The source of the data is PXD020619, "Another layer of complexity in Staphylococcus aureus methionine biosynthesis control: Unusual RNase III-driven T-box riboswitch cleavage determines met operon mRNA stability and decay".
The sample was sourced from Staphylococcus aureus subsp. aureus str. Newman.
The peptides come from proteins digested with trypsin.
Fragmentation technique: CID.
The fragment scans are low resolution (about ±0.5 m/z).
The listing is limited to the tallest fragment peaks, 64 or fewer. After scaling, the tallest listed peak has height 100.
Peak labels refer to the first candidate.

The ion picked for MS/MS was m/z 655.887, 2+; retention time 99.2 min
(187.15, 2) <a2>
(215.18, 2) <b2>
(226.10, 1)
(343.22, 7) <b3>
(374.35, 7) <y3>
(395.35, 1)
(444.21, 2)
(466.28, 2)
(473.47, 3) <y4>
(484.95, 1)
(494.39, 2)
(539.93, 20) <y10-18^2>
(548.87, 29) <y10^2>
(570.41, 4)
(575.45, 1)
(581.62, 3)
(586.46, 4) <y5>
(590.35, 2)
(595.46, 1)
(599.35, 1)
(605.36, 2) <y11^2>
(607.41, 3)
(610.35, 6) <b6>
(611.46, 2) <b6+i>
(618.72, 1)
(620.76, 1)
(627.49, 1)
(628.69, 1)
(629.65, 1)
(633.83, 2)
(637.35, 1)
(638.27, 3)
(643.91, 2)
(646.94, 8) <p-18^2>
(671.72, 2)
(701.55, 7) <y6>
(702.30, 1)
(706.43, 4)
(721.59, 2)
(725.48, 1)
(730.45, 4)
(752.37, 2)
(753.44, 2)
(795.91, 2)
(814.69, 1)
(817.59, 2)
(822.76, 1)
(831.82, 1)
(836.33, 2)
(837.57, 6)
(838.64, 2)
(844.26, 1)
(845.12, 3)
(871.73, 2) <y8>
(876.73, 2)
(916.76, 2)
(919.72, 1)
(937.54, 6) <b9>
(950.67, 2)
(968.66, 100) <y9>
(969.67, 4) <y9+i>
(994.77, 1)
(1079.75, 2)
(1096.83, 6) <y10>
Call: TLQPGLDLVGK[+57.0215]I
Est. probability: 90%
Monoisotopic mass: 1309.7606 Da; Explained intensity: 71%; Bonds covered: 8 of 11; Source protein: Alkyl hydroperoxide reductase C (ahpC, P0A0B5); Protein positions: 178-189